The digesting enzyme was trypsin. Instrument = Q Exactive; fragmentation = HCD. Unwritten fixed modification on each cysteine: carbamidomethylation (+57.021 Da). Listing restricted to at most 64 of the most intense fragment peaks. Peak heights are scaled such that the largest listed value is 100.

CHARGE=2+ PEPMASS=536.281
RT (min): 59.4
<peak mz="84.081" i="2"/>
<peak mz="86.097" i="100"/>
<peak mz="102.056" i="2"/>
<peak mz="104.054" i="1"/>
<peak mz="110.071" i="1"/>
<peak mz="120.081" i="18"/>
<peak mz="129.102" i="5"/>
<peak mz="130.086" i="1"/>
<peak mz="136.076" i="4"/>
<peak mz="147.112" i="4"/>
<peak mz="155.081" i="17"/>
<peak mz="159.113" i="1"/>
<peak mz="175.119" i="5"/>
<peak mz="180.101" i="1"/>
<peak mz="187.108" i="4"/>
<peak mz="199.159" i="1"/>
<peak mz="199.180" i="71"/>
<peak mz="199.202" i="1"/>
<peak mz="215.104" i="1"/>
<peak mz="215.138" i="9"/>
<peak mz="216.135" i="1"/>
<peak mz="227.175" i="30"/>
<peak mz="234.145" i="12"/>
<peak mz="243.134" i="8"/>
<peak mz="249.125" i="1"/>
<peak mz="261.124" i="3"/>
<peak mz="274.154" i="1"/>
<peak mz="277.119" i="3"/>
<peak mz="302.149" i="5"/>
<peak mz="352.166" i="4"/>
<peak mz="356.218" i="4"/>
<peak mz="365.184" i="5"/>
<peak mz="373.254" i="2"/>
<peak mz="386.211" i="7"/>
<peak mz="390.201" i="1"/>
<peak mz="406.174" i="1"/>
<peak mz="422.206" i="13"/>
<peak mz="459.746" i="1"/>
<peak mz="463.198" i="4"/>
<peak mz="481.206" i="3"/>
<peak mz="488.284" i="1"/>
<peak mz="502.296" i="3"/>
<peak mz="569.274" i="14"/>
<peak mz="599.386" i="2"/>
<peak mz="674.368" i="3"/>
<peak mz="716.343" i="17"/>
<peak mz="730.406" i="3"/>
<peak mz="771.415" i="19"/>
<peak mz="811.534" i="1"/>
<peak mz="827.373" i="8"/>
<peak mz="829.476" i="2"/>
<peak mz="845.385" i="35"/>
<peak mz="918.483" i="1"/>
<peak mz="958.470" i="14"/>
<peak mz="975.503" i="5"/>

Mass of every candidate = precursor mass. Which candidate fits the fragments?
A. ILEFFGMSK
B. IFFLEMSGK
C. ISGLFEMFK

A

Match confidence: 0.99
Fragment annotation: 147.11 = y1, 234.15 = y2, 365.18 = y3, 422.21 = y4, 569.27 = y5, 716.34 = y6, 845.39 = y7, 958.47 = y8, 227.18 = b2, 356.22 = b3, 129.10 = y1-H2O, 130.09 = y1-NH3, 216.14 = y2-H2O, 827.37 = y7-H2O, 199.18 = a2, 215.14 = int LE-CO, 243.13 = int LE, 249.13 = int EF-CO, 277.12 = int EF, 352.17 = int FFG, 390.20 = int LEF, 481.21 = int EFFG, 84.08 = imm K-NH3, 86.10 = imm L/I, 102.06 = imm E, 104.05 = imm M, 120.08 = imm F